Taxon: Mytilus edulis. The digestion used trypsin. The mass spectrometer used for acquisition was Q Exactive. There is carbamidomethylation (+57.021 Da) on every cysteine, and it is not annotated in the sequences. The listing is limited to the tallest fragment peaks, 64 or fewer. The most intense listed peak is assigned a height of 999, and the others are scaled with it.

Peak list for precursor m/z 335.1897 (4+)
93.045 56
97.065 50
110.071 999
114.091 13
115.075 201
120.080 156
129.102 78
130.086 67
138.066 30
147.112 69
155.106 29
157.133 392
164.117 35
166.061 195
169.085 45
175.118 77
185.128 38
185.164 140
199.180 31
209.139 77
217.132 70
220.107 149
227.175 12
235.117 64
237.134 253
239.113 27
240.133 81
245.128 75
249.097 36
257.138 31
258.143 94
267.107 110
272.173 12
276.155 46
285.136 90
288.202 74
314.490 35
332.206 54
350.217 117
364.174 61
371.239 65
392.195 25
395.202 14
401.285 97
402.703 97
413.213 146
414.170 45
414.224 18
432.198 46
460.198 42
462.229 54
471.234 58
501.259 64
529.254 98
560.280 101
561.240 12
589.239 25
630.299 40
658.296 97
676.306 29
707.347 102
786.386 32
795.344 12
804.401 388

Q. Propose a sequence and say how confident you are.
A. AILVHPFFHEK (0.99)

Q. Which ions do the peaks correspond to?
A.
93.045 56 unassigned
97.065 50 unassigned
110.071 999 Imm-H
114.091 13 unassigned
115.075 201 unassigned
120.080 156 Imm-F
129.102 78 y1-H2O
130.086 67 y1-NH3
138.066 30 unassigned
147.112 69 y1
155.106 29 unassigned
157.133 392 a2
164.117 35 unassigned
166.061 195 unassigned
169.085 45 unassigned
175.118 77 unassigned
185.128 38 b2
185.164 140 unassigned
199.180 31 int. IL-CO
209.139 77 int. VH-CO
217.132 70 int. PF-CO
220.107 149 unassigned
227.175 12 int. IL
235.117 64 int. HP
237.134 253 int. VH
239.113 27 int. HE-CO
240.133 81 unassigned
245.128 75 int. PF
249.097 36 int. HE-H2O
257.138 31 int. FH-CO
258.143 94 y2-H2O
267.107 110 int. HE
272.173 12 unassigned
276.155 46 y2
285.136 90 int. FH
288.202 74 unassigned
314.490 35 y7+++
332.206 54 unassigned
350.217 117 int. LVH
364.174 61 unassigned
371.239 65 unassigned
392.195 25 int. PFF
395.202 14 y3-H2O
401.285 97 unassigned
402.703 97 y6++
413.213 146 y3
414.170 45 unassigned
414.224 18 unassigned
432.198 46 int. FFH
460.198 42 unassigned
462.229 54 y7-H2O++
471.234 58 y7++
501.259 64 unassigned
529.254 98 int. HPFF
560.280 101 y4
561.240 12 int. FFHE
589.239 25 unassigned
630.299 40 unassigned
658.296 97 int. PFFHE
676.306 29 unassigned
707.347 102 y5
786.386 32 y6-H2O
795.344 12 unassigned
804.401 388 y6